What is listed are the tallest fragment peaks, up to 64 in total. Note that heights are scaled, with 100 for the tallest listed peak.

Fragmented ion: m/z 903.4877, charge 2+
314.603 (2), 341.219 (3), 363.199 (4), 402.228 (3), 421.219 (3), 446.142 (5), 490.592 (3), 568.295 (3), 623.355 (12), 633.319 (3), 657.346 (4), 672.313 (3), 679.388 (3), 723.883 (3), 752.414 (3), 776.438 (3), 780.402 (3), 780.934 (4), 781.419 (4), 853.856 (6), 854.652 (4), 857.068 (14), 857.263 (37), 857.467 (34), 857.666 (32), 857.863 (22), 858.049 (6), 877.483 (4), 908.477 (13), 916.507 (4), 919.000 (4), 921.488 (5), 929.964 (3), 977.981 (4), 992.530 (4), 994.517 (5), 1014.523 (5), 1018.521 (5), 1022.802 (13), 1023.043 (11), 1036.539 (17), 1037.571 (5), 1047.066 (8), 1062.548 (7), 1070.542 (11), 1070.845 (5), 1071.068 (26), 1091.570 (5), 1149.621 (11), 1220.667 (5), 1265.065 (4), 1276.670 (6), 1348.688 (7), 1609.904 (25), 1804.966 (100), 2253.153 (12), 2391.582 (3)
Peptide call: TLLEEAIQDAVFLSTR
Est. probability: 90%
Modifications: none
Theoretical neutral mass: 1804.9571 Da
Precursor error: +2.1 ppm
Explained intensity: 14%
Bonds covered: 6 of 15
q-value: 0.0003
Protein's organism: Nematostella vectensis
Observed mass: 1804.961 Da
Order taken from the database: T1-E5, D9-V11, F12-L13, S14-R16
Explained peaks: 363.199: y3, 568.295: b5-H2O, 623.355: y5, 657.346: b6, 752.414: b7-H2O, 776.438: y7-NH3, 908.477: y8, 1018.521: y9-H2O, 1036.539: y9, 1149.621: y10, 1220.667: y11

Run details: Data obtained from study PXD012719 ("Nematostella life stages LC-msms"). In terms of species, the sample is from Nematostella vectensis. Protein cleavage by trypsin. Instrument for these spectra: Q Exactive. Note that fragments of known charge are reported as if singly charged.